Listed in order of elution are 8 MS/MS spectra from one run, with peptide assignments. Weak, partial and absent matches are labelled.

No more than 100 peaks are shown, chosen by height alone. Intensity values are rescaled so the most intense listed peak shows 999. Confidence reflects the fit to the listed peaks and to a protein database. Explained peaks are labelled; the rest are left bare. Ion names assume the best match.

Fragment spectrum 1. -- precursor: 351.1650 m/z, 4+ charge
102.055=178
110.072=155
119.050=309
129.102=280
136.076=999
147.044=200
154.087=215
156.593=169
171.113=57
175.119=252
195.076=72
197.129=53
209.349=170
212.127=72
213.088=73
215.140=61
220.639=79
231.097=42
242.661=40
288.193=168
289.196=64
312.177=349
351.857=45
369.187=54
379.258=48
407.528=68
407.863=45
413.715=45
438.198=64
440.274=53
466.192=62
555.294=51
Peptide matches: no peptide assigned

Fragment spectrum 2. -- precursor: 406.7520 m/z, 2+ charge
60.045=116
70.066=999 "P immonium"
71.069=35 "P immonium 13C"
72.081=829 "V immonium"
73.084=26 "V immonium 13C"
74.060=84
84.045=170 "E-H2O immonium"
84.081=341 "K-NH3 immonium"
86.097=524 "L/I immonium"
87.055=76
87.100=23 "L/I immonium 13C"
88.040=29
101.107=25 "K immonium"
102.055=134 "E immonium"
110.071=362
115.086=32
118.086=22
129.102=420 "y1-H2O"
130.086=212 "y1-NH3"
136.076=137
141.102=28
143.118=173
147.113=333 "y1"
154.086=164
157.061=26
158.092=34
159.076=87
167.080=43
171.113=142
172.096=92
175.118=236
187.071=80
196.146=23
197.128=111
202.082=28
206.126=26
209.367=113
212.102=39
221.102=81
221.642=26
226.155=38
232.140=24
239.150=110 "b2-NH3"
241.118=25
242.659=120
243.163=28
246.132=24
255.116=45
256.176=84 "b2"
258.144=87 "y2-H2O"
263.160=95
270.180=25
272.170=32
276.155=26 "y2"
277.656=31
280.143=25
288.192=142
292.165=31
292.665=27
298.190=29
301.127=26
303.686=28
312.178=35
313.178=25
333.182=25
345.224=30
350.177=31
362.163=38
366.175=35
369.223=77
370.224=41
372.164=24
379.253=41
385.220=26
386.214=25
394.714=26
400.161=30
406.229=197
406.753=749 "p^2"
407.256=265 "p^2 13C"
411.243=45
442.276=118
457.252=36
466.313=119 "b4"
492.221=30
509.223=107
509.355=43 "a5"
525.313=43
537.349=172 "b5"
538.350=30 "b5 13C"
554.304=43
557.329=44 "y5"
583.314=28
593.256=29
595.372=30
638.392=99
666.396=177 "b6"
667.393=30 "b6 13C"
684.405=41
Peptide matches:
* VRPLAEK, about even

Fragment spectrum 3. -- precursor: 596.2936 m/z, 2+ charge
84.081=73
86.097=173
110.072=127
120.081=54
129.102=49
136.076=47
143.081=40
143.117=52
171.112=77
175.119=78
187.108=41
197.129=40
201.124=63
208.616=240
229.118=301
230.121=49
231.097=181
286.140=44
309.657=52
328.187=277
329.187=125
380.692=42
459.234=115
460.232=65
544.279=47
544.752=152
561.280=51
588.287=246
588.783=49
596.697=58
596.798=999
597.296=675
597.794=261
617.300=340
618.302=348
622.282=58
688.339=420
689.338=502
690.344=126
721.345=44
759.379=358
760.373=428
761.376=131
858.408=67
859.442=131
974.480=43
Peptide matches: no reliable match

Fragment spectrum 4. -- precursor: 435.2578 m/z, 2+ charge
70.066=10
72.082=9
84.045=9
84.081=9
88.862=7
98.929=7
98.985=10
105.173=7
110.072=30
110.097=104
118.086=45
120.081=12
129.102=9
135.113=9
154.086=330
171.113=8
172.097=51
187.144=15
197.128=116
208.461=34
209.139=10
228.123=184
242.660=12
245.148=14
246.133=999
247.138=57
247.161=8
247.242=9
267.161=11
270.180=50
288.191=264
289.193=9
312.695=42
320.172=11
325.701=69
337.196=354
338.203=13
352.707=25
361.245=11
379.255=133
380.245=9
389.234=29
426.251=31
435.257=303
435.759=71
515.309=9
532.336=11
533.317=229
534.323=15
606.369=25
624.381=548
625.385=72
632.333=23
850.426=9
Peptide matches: no confident match

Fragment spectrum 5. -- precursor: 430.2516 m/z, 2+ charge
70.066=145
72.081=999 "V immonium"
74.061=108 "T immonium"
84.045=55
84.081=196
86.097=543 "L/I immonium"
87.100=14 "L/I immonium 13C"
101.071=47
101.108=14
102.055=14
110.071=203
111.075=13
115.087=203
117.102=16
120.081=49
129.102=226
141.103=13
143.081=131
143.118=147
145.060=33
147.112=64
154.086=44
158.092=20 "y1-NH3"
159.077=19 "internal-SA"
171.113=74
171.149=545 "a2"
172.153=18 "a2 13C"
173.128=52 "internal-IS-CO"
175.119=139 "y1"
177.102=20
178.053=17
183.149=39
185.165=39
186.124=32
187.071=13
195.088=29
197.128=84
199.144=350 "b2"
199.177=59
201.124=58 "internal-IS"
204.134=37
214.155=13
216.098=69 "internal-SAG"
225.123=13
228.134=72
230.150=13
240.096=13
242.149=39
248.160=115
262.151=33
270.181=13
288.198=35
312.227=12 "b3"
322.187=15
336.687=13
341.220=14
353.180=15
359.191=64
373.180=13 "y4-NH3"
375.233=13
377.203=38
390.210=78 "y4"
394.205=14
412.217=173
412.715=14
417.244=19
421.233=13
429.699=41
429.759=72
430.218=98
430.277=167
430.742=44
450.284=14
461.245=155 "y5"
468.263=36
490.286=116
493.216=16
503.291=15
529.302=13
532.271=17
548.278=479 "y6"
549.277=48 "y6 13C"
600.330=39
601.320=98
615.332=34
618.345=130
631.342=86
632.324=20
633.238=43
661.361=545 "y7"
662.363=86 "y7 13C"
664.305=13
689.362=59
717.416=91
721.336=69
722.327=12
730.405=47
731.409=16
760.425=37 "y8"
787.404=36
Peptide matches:
* VVISAGGTR, highly likely
Modified residues: none; Calculated mass: 858.4923 Da; Protein match: Coenzyme A biosynthesis bifunctional protein CoaBC (coaBC, A0A9R0U847); Species: Amycolatopsis mediterranei
Likely interfering peptide: AAVQIETK, charge 2, m/z 430.25; its peaks: 143.081 = b2, 147.112 = y1, 242.149 = b3, 248.160 = y2, 377.203 = y3, 490.286 = y4, 618.345 = y5, 717.416 = y6

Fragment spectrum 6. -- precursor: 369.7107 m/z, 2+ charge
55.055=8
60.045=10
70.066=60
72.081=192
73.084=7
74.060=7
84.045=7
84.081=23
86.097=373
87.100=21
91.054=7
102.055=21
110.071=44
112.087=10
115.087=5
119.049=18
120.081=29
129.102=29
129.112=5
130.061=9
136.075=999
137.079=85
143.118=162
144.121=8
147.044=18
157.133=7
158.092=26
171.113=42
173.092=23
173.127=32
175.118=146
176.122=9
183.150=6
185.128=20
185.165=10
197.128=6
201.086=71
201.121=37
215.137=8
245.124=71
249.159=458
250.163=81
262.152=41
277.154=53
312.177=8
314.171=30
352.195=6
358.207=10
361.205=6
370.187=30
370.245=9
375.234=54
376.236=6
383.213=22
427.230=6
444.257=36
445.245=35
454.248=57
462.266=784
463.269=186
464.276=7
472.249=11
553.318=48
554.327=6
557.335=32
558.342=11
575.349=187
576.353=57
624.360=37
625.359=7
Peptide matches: unassigned

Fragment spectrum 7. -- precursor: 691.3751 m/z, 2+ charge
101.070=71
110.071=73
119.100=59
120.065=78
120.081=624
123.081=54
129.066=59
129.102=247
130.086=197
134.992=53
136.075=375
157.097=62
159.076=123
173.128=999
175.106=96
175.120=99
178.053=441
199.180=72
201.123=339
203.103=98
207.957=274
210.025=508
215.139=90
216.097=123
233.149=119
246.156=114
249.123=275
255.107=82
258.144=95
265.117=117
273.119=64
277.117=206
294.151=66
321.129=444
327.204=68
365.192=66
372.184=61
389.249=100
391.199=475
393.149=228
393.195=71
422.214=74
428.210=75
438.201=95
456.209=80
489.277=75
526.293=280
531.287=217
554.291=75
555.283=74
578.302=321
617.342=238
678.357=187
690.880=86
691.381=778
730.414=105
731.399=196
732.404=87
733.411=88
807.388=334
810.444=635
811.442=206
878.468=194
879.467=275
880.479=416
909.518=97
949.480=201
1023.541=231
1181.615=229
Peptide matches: no reliable match

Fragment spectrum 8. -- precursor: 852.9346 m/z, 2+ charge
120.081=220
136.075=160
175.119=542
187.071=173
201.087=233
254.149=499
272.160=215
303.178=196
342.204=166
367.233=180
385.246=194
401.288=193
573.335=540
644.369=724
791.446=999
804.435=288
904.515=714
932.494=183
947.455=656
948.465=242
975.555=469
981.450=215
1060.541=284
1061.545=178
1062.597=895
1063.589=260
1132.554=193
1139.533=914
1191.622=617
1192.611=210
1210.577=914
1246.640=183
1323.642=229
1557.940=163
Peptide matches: no peptide assigned

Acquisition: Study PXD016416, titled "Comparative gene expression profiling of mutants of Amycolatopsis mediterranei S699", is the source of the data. Biological source: Amycolatopsis mediterranei S699. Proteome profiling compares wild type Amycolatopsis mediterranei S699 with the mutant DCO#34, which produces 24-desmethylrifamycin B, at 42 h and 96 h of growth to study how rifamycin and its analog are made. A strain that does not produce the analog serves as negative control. The sample: material: cells. The proteins underwent trypsin digestion. Spectra from Q Exactive.